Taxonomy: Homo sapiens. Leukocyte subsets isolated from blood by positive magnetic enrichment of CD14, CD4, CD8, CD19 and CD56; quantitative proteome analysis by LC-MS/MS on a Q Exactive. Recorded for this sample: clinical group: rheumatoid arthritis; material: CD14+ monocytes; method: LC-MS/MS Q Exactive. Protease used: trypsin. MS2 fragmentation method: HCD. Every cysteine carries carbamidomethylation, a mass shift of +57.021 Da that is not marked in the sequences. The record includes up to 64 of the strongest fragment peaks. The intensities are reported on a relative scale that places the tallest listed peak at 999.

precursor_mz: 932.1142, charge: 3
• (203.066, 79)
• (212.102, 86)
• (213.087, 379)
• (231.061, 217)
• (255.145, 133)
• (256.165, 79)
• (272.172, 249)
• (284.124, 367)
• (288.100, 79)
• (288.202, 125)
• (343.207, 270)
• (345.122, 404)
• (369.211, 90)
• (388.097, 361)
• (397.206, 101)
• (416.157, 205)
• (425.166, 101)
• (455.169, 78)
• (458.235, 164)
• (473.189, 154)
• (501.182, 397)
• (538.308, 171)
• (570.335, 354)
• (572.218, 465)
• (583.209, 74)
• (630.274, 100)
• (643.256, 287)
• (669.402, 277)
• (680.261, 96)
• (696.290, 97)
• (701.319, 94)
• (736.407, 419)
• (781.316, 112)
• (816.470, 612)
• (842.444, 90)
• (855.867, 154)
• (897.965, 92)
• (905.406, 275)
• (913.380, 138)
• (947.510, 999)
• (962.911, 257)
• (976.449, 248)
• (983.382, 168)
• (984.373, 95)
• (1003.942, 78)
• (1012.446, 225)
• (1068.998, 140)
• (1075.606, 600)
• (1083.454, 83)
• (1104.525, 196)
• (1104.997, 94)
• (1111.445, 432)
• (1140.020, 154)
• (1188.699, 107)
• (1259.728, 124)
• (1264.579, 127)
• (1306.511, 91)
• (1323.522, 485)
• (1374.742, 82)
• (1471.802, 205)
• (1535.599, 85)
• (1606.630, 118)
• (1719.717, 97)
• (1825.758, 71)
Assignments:
- 272.17: y2 +PR
- 570.34: y5 +GQI
- 669.40: y6 +V
- 816.47: y7 +F
- 947.51: y8 +M
- 1075.61: y9 +K
- 538.31: y9^2
- 1188.70: y10 +I
- 1259.73: y11 +A
- 1374.74: y12 +D
- 1471.80: y13 +P
- 736.41: y13^2
- 842.44: y15^2 +PD
- 288.10: b2 +[Acetyl]-MN
- 345.12: b3 +G
- 416.16: b4 +A
- 983.38: b9
- 1111.45: b10 +Q
- 1323.52: b12 +PD
- 1535.60: b14 +PD
- 1606.63: b15 +A
- 1719.72: b16 +I
- 255.15: y2-NH3
- 897.97: y16-NH3^2
- 1306.51: b12-NH3
- 1083.45: a10
- 203.07: int. SD
- 213.09: int. PD
- 284.12: int. PDA
- 397.21: int. PDAI
- 425.17: int. PDPD
Sequences that fit:
1. [Acetyl]-MNGALDHSDQPDPDAIKMFVGQIPR: 99%
PTMs: acetylation on the N-terminus | Backbone bonds with an ion: 15 of 24 | Taxon: Homo sapiens | Residues the ladder does not order: M1-N2, L5-D9, P11-D12, G21-I23, P24-R25